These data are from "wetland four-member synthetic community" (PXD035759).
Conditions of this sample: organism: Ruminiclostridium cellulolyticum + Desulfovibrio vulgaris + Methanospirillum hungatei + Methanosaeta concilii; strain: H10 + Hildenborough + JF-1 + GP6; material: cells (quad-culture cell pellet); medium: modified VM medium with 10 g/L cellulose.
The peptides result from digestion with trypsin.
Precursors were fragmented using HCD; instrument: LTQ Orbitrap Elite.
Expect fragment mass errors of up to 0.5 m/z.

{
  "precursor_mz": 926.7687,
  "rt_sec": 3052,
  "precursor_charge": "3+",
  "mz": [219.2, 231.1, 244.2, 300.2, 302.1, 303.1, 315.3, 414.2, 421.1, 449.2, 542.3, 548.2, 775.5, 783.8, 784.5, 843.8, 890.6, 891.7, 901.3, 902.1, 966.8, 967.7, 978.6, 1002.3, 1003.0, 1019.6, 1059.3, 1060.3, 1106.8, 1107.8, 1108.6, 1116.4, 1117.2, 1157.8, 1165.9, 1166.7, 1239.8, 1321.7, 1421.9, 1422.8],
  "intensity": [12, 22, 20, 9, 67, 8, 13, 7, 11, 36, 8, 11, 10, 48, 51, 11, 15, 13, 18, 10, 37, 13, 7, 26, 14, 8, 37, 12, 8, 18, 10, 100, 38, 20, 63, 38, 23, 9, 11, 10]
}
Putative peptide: DDAFVNNAMDTYTSTLNFTDKVAPK
Conf.: 99%
Chemical formula: C121H184N30O43S
Monoisotopic mass: 2777.2854 Da
Mass error: -0.4 ppm
Matched intensity: 58%
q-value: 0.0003
From protein: SLH domain-containing protein (Ccel_3398, B8I1Q1)
Location: 626-650
Taxon: Ruminiclostridium cellulolyticum
Identified fragments:
  231.1 b2
  244.2 y2
  302.1 b3
  315.3 y3
  414.2 y4
  421.1 a4
  449.2 b4
  542.3 y5
  548.2 b5
  843.8 y15^2+
  901.3 y16^2+
  966.8 y17^2+
  978.6 b9
  1002.3 y18^2+ or b18-H2O^2+
  1019.6 y9
  1059.3 y19^2+
  1116.4 y20^2+
  1165.9 y21^2+
  1421.9 y13
  1422.8 y13 isotope